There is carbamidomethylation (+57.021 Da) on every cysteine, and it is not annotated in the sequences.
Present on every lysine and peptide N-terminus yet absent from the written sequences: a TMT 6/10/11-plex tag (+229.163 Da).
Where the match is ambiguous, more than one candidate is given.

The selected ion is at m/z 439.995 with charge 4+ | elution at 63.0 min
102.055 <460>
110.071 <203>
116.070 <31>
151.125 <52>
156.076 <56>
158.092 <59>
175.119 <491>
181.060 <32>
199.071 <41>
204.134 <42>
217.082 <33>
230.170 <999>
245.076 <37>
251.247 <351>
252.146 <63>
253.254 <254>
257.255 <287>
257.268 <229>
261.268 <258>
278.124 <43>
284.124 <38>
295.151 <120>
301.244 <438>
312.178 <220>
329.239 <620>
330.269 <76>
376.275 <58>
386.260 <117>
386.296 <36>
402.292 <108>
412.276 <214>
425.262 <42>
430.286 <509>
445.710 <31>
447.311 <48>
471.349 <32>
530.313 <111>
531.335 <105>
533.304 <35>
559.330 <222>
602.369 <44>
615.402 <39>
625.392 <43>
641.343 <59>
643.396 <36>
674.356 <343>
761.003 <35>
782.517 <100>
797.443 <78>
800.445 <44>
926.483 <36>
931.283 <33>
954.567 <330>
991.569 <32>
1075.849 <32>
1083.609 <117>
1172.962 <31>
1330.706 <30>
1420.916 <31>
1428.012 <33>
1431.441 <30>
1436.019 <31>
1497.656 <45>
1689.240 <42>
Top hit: VTEDEGDKIHR
P(correct): 0.99
Competing matches: none
Modified residues: only the fixed ones
Elemental formula: C69[13C]8H127N19[15N]2O25
Calculated mass: 1755.9521 Da
Explained intensity: 67%
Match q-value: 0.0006
Peaks accounted for: 230.170 is tag ion, 329.239 is b1, 430.286 is b2, 175.119 is y1, 102.055 is immonium E, 301.244 is a1, 674.356 is b4, 954.567 is y6, 559.330 is b3, 312.178 is y2, 412.276 is b2-18, 110.071 is immonium H, 295.151 is y2-17, 1083.609 is y7, 530.313 is GDK internal, 402.292 is a2, 531.335 is a3, 782.517 is y4, 158.092 is y1-17, 425.262 is y3, 245.076 is ED internal, 643.396 is GDKI internal, 533.304 is y7-18^2+, 217.082 is ED-28 internal, 471.349 is KI internal

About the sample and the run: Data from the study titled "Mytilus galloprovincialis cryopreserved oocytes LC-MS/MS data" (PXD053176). Species of origin: Mytilus galloprovincialis. The sample: material: oocytes; multiplexed conditions: seawater control, DMSO 1.5 M, ethylene glycol 1.5 M, each cryoprotectant with flash freezing or monitored slow freezing; fraction: 2. The proteins had been digested by trypsin. The instrument used was LTQ Orbitrap Elite.